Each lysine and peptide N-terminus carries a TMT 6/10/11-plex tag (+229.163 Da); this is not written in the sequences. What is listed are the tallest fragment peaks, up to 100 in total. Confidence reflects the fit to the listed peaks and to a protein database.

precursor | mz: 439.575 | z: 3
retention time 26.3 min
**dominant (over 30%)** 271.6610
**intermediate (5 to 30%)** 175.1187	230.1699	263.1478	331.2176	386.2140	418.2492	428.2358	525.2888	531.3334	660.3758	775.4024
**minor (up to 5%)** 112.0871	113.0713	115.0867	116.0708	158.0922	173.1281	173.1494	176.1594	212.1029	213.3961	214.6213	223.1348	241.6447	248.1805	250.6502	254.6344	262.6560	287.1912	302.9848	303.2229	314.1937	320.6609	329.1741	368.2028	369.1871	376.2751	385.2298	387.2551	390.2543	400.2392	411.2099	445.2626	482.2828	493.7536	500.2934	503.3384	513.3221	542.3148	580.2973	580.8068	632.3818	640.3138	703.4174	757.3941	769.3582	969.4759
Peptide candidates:
- TSLEDPNRR (confidence 99%)
Elemental formula: C51[13C]4H94N17[15N]O19; Calculated monoisotopic mass: 1315.7047 Da; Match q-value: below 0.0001; Protein: Phosphorylase b kinase regulatory subunit (PHKB, F7CHY6); Species: Equus caballus; Measured neutral mass: 1315.703 Da
Peak labels: {"112.0871": "immonium R-NH3", "158.0922": "y1-NH3", "175.1187": "y1", "212.1029": "internal PN", "214.6213": "y3-NH3++", "223.1348": "y3++", "230.1699": "whole tag", "263.1478": "y4-NH3++", "271.6610": "y4++", "303.2229": "a1", "314.1937": "y2-NH3", "320.6609": "y5-NH3++", "329.1741": "y5++", "331.2176": "b1", "368.2028": "internal PNR", "390.2543": "a2", "400.2392": "b2-H2O", "418.2492": "b2", "428.2358": "y3-NH3", "445.2626": "y3", "493.7536": "y8++", "503.3384": "a3", "513.3221": "b3-H2O", "525.2888": "y4-NH3", "531.3334": "b3", "542.3148": "y4", "632.3818": "a4", "640.3138": "y5-NH3", "660.3758": "b4", "757.3941": "b5-H2O", "769.3582": "y6-NH3", "775.4024": "b5", "969.4759": "b7-NH3"}

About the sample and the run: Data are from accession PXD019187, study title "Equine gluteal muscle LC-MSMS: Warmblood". Sample organism: Equus caballus. The study asks which molecular changes drive myofibrillar myopathy (MFM) in Warmblood horses. Gluteus medius biopsies from 5 MFM and 4 control Warmblood horses were profiled by TMT10 quantitative proteomics alongside a separate mRNA-seq dataset. Conditions of this sample: strain: Warmblood; material: gluteus medius muscle; mixed groups: myofibrillar myopathy and control horses in one TMT10 set; extract: RIPA buffer protein extract, tryptic peptides. Enzyme: trypsin. Spectrometer: Q Exactive HF.